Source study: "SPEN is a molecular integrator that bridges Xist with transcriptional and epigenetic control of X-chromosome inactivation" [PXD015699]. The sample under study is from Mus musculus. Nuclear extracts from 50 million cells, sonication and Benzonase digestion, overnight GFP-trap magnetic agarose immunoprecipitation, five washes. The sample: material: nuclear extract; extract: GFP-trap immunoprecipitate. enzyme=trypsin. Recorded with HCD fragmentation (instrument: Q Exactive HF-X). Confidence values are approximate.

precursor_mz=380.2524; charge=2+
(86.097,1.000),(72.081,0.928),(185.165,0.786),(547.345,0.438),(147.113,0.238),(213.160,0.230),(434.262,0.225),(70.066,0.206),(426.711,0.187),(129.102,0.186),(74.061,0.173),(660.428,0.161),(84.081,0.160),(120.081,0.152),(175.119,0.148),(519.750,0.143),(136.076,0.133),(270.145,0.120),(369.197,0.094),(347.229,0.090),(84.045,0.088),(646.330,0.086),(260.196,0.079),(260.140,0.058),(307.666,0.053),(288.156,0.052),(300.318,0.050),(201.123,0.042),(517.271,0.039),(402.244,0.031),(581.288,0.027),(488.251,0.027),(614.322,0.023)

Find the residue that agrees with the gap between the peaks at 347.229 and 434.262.
The distance between the peaks is 87.033, which fits the residue mass of serine (S), 87.032.

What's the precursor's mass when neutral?
By the relation M = (m/z − 1.00728) × 2, M is 758.490 Da.

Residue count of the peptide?
7 residues long.

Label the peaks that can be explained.
147.11 y1 +K, 260.20 y2 +L, 347.23 y3 +S, 434.26 y4 +S, 547.35 y5 +I, 660.43 y6 +L, 213.16 b2 +VL, 129.10 y1-H2O, 185.17 a2, 201.12 int IS, 270.15 int ISS-H2O, 288.16 int ISS, 72.08 imm V, 84.08 imm K-NH3, 86.10 imm L/I

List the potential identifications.
VLISSLK
Assignment confidence: very high

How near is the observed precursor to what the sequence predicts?
By calculation the m/z is 380.2524, which means an error of +0.1 ppm.

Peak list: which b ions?
b2.